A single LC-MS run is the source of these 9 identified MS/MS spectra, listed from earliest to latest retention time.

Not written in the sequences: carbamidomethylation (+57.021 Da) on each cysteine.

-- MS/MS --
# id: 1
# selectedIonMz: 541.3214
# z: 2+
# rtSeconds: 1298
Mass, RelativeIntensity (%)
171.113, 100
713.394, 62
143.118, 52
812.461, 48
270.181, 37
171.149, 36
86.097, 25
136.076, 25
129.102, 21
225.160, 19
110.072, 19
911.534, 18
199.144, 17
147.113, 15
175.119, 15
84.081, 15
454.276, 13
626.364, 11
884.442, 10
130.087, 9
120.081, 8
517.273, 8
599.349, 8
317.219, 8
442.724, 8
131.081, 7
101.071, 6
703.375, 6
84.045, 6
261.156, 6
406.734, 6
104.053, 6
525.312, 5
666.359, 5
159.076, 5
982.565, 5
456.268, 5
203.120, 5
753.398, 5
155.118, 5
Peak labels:
y1 +K 147.113
y3 +GL 317.219
y4 +H 454.276
y5 +A 525.312
y6 +T 626.364
y7 +S 713.394
y8 +V 812.461
y8^2 406.734
y9 +V 911.534
y9^2 456.268
y10 +A 982.565
b2 +VA 171.113
b3 +V 270.181
y1-H2O 129.102
y1-NH3 130.087
a2 143.118
int(VV-CO) 171.149
int(VV) 199.144
immonium K-NH3 84.081
immonium L/I 86.097
immonium H 110.072
Proposed peptides:
1) VAVVSTAHGLK (almost certain)
Formula: C48H84N14O14 | Mass error: -0.8 ppm | Protein: Threonine synthase (thrC, Q1D6W7) | Protein positions: 394-404

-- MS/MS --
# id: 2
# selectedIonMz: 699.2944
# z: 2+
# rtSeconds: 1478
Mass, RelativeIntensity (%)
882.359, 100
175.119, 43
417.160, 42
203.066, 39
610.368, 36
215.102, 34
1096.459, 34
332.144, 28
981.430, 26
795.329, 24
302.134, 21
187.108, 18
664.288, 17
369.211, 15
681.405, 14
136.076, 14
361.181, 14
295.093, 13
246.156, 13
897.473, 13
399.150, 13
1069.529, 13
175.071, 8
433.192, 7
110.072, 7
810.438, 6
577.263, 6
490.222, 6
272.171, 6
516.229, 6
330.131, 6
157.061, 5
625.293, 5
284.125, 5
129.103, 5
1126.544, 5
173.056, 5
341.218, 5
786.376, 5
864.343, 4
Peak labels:
y1 +R 175.119
y3 +GE 361.181
y4 +E 490.222
y5 +S 577.263
y6 +S 664.288
y7 +M 795.329
y8 +S 882.359
y9 +V 981.430
y10 +D 1096.459
b2 +SD 203.066
b3 +V 302.134
b4 +D 417.160
b5 +V 516.229
y8-H2O 864.343
b3-H2O 284.125
b4-H2O 399.150
a2 175.071
int(VS) 187.108
int(DV) 215.102
int(DVD) 330.131
Proposed peptides:
1) SDVDVSMSSEGER (almost certain)
Formula: C53H88N16O26S | Mass error: -2.4 ppm | Protein: DUF2378 family protein (MXAN_6022, Q1CZL6) | Protein positions: 117-129

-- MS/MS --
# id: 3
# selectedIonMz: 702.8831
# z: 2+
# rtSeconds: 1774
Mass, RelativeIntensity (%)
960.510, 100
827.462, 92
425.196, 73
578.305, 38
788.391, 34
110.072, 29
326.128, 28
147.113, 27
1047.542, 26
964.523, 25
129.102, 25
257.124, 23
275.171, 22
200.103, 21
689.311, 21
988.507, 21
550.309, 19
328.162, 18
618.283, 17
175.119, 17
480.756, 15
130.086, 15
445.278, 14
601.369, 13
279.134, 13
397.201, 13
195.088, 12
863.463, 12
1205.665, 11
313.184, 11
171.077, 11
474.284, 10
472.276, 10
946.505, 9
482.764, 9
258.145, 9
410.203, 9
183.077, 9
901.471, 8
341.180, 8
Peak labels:
y1 +K 147.113
y3 +GA 275.171
y5 +GL 445.278
y7 +GV 601.369
y9 +PE 827.462
y10 +H 964.523
y10^2 482.764
y13 +GAL 1205.665
b2 +AQ 200.103
b3 +G 257.124
b4 +A 328.162
b6 +LH 578.305
y1-H2O 129.102
y1-NH3 130.086
y3-NH3 258.145
y10-H2O 946.505
b2-NH3 183.077
a6 550.309
immonium H 110.072
Proposed peptides:
1) AQGALHPEGVGLGAK (almost certain)
Formula: C61H101N19O19 | Mass error: -0.3 ppm | Protein: Branched chain amino acid ABC transporter, ATP-binding protein (livG, Q1CXU4) | Protein positions: 118-132
Further peaks fit a co-eluting peptide: SDSGASIVAGGDVDR, 2+, precursor 703.33. Ions: y1 175.119, y6 618.283, y8 788.391, y9 901.471, y10 988.507

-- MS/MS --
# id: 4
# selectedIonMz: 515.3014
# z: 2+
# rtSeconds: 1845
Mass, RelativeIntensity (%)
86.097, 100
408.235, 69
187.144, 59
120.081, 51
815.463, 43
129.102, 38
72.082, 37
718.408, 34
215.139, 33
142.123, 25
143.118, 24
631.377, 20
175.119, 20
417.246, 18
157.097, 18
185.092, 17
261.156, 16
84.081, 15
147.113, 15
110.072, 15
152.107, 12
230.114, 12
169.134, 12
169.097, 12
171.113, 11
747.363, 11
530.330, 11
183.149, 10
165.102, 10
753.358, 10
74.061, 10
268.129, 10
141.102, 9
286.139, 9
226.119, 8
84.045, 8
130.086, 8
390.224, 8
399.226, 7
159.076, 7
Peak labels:
y1 +K 147.113
y2 +N 261.156
y4 +GV 417.246
y5 +L 530.330
y6 +T 631.377
y7 +S 718.408
y8 +P 815.463
y8^2 408.235
b2 +LT 215.139
b4 +PS 399.226
y1-H2O 129.102
y1-NH3 130.086
a2 187.144
int(LG-CO) 143.118
int(GV) 157.097
int(LG) 171.113
int(PS) 185.092
int(TPS-H2O) 268.129
int(TPS) 286.139
immonium V 72.082
immonium T 74.061
immonium K-NH3 84.081
immonium L/I 86.097
Proposed peptides:
1) LTPSTLGVNK (almost certain)
Formula: C45H80N12O15 | Mass error: +1.6 ppm | Protein: DnaK family protein (MXAN_7025, Q1CWT5) | Protein positions: 36-45

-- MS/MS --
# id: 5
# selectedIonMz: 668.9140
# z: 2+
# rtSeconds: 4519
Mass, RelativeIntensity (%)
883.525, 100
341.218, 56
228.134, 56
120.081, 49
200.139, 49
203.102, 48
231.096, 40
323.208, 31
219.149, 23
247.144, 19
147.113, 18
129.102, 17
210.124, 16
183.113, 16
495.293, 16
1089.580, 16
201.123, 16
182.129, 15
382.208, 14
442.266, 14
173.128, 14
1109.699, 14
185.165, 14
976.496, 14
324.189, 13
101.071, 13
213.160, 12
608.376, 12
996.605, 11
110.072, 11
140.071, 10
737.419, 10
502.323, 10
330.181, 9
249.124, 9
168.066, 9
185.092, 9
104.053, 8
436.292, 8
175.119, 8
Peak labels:
y1 +K 147.113
y4 +LLE 502.323
y9 883.525
y9^2 442.266
y10 +I 996.605
y11 +L 1109.699
b2 +QV 228.134
b3 +L 341.218
y1-H2O 129.102
b2-H2O 210.124
b3-H2O 323.208
b3-NH3 324.189
b4-H2O 436.292
a1 101.071
a2 200.139
int(VL-CO) 185.165
int(VL) 213.160
int(PAGGV) 382.208
int(PAGGVL) 495.293
Proposed peptides:
1) QVLIPAGGVLLEK (highly likely)
Formula: C62H109N15O17 | Mass error: +0.6 ppm | Protein: Cyclic nucleotide-binding domain protein (MXAN_4084, Q1D511) | Protein positions: 285-297

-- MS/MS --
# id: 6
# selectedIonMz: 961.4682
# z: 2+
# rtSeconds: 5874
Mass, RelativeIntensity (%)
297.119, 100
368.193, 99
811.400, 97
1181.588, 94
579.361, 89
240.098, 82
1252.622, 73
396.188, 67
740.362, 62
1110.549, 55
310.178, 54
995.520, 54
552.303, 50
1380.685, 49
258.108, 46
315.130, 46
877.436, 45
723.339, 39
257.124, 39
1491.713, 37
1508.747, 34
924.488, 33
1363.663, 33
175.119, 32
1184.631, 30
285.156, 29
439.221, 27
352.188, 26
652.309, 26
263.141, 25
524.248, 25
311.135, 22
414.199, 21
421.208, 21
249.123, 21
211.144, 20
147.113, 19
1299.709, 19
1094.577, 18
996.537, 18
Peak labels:
y1 +K 147.113
y2 +Y 310.178
y3 +E 439.221
y4 +L 552.303
y6 +GM 740.362
y7 +A 811.400
y8 +I 924.488
y9 +A 995.520
y10 +D 1110.549
y11 +A 1181.588
y12 +A 1252.622
y13 +Q 1380.685
y14 +Q 1508.747
b2 +EQ 258.108
b3 +G 315.130
b4 +V 414.199
y3-H2O 421.208
y13-NH3 1363.663
y14-NH3 1491.713
b2-H2O 240.098
b3-H2O 297.119
b4-H2O 396.188
b5-H2O 524.248
b6-H2O 652.309
b7-H2O 723.339
int(QQ) 257.124
int(QGV) 285.156
Proposed peptides:
1) EQGVQQAADAIAGMLEYK (almost certain)
Formula: C82H132N22O29S | Mass error: -1.7 ppm | Protein: Helicase HerA central domain-containing protein (MXAN_1591, Q1DBY0) | Protein positions: 869-886

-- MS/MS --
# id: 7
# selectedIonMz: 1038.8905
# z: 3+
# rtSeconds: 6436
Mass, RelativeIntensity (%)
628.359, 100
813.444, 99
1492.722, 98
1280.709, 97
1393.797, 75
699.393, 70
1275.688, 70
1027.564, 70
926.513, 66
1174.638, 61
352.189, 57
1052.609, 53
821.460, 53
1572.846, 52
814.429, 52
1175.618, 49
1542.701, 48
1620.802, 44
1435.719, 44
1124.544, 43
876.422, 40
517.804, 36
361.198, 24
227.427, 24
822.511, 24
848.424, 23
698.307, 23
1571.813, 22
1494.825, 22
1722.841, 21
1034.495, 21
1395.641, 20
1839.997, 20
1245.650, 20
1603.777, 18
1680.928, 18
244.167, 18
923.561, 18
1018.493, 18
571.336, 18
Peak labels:
y2 +WR 361.198
y4 +PI 571.336
y5 +G 628.359
y6 +A 699.393
y7 +N 813.444
y8 +L 926.513
y9 +T 1027.564
y10 +F 1174.638
y11 +T 1275.688
y12 +C 1435.719
y13 +G 1492.722
y14 +Q 1620.802
b8 822.511
b9 +T 923.561
b10 +E 1052.609
b12 +LD 1280.709
b13 +I 1393.797
b14 +T 1494.825
b17 +QGC 1839.997
y14-NH3 1603.777
b10-H2O^2 517.804
Proposed peptides:
1) LRVPATLATELDITQGCTFTLNAGPIWR (almost certain)
Formula: C139H224N38O41S | Mass error: +5.3 ppm | Protein: Lipoprotein (MXAN_7199, Q1CWB1) | Protein positions: 290-317

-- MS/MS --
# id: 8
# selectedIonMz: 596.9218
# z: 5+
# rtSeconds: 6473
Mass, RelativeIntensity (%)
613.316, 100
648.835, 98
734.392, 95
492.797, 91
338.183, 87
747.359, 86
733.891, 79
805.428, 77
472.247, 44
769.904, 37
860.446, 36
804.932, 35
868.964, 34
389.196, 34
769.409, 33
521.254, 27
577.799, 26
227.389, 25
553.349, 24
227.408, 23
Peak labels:
y8^2 521.254
y9^2 +L 577.799
y10^2 +A 613.316
y11^2 +A 648.835
y13^2 +GL 733.891
y14^2 +A 769.409
y15^2 +A 804.932
y16^2 +Q 868.964
b3 +TRM 389.196
b6 +PFN 747.359
b7 +L 860.446
b8-H2O^2 472.247
y13^2+i 734.392
y14^2+i 769.904
Proposed peptides:
1) TRMPFNLTVLAQAAGLAALEDTEHVRR (highly likely)
Formula: C129H214N40O39S | Mass error: +0.5 ppm | Protein: Histidinol-phosphate aminotransferase (hisC, Q1D556) | Protein positions: 250-276

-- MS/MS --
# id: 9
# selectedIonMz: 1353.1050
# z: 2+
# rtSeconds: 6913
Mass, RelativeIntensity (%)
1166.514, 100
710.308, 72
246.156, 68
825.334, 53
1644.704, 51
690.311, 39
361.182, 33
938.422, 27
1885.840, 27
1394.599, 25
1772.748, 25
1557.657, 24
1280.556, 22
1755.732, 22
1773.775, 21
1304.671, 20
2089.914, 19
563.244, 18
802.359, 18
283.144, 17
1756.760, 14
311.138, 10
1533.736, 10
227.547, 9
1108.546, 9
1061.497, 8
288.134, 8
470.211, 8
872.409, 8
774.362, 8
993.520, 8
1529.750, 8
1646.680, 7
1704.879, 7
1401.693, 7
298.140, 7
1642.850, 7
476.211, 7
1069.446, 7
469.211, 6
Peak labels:
y2 +AR 246.156
y3 +D 361.182
y4 +D 476.211
y5 +S 563.244
y6 +F 710.308
y7 +D 825.334
y8 +L 938.422
y9 +M 1069.446
y10 +P 1166.514
y11 +N 1280.556
y12 +N 1394.599
y13 +Y 1557.657
y14 +S 1644.704
y15 +Q 1772.748
y16 +L 1885.840
y18 +GF 2089.914
b2 +YF 311.138
b4 +GT 469.211
b9 1061.497
y15-NH3 1755.732
b7-H2O 802.359
a2 283.144
Proposed peptides:
1) YFGTFGFLQSYNNPMLDFSDDAR (almost certain)
Formula: C124H169N29O38S | Mass error: +1.9 ppm | Protein: Alginate export domain-containing protein (MXAN_3830, Q1D5R1) | Protein positions: 138-160

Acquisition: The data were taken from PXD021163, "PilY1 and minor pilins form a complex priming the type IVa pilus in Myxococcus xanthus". Organism of origin: Myxococcus xanthus DK 1622. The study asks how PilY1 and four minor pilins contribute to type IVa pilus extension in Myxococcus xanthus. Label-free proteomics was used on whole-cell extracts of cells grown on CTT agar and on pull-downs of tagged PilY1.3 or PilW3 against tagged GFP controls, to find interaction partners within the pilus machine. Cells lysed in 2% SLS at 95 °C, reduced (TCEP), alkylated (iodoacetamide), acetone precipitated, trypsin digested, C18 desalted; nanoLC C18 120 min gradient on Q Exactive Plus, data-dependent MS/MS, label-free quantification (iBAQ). Recorded for this sample: strain: DK1622 derivative. Proteolysis: trypsin.